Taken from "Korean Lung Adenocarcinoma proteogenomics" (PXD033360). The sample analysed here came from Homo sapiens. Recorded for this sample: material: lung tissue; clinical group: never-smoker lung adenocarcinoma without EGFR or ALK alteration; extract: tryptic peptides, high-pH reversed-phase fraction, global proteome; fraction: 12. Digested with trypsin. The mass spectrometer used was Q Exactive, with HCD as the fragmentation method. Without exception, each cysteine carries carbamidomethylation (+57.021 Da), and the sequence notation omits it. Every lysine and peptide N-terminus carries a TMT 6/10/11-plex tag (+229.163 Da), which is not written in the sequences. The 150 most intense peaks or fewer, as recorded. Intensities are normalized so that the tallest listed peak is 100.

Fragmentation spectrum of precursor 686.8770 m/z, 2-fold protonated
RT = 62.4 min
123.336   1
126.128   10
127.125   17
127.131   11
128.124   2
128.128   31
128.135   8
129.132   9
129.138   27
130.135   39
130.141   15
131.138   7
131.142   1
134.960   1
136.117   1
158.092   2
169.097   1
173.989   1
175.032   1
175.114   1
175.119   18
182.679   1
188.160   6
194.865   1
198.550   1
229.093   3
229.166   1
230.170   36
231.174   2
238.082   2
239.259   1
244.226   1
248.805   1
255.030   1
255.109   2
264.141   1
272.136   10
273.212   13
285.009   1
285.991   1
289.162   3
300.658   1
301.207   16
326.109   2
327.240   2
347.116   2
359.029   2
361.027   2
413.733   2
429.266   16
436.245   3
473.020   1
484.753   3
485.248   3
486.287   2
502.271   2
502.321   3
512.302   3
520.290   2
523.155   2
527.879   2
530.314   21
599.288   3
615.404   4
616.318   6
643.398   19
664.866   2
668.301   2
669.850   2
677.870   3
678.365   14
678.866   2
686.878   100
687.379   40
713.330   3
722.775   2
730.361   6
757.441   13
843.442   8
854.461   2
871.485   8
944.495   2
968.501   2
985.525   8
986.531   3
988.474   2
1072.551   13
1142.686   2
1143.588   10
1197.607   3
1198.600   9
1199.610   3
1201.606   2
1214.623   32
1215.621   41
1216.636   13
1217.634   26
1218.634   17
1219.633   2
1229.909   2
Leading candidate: AQTLNNNVNR
Assignment confidence: 99%
Modified residues: only the fixed ones
Elemental formula: C53[13C]4H98N19[15N]O19
Mass error: -2.0 ppm
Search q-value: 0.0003
Protein match: Laminin subunit alpha-3 (LAMA3, Q16787)
Residues: 1916-1925
Protein's organism: Homo sapiens
Measured neutral mass: 1371.739 Da
Explained peaks:
126.13  reporter ion
127.13  reporter ion
127.13  reporter ion
128.12  reporter ion
128.13  reporter ion
128.14  reporter ion
129.13  reporter ion
129.14  reporter ion
130.14  reporter ion
130.14  reporter ion
131.14  reporter ion
131.14  reporter ion
158.09  y1-NH3+
175.12  y1+
229.09  internal-NN
230.17  tag ion
231.17  tag ion isotope
272.14  y2-NH3+
273.21  a1+
289.16  y2+
301.21  b1+
429.27  b2+
485.25  y4-NH3+
502.27  y4+
502.32  a3+
512.30  b3-H2O+
530.31  b3+
599.29  y5-NH3+
615.40  a4+
616.32  y5+
643.40  b4+
677.87  precursor-H2O++
678.37  precursor-NH3++
678.87  precursor-NH3++ isotope
686.88  precursor++
687.38  precursor++ isotope
713.33  y6-NH3+
730.36  y6+
757.44  b5+
843.44  y7+
854.46  b6-NH3+
871.49  b6+
944.50  y8+
968.50  b7-NH3+
985.53  b7+
986.53  b7+ isotope
1072.55  y9+